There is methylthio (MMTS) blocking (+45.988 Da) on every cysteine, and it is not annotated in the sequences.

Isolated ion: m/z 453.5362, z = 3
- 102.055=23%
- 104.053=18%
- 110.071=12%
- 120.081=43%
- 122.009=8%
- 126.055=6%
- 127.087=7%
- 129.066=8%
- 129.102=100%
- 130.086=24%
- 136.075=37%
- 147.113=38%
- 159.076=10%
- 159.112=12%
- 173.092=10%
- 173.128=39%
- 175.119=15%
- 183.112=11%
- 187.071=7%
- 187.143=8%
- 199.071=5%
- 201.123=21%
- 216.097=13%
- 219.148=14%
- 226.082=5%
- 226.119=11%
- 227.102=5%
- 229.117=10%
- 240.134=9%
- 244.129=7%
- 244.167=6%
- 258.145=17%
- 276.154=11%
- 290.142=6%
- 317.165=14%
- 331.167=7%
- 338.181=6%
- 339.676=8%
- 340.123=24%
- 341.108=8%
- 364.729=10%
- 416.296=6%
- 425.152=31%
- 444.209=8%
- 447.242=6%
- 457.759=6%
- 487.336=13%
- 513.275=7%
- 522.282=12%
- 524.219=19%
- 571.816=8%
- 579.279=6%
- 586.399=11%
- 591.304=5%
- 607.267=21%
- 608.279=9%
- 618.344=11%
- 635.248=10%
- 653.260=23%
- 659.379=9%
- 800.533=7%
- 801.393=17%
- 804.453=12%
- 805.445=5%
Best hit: AEKDYVEVCEK
Confidence in the match: 99%
Mods: only the fixed ones
Precursor mass error: -1.9 ppm
Bond coverage: 7 of 10
Taxon: Saccharomyces cerevisiae
Measured neutral mass: 1357.587 Da
Order not shown by the fragments: A1-D4
Matched peaks:
imm E	102.055
y(1)-H2O	129.102
y(1)-NH3	130.086
imm Y	136.075
y(1)	147.113
a(2)	173.092
y(2)-H2O	258.145
y(2)	276.154
y(3)	425.152
b(4)	444.209
y(4)	524.219
a(5)	579.279
b(5)	607.267
y(5)-H2O	635.248
y(5)	653.260

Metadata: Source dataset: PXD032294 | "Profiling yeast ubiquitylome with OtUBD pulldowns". The analysed material came from Saccharomyces cerevisiae. Conditions of this sample: material: whole cell lysate, affinity pulldown eluate; medium: YPD; time: mid-exponential phase. Protease used: trypsin. Instrument | Q Exactive.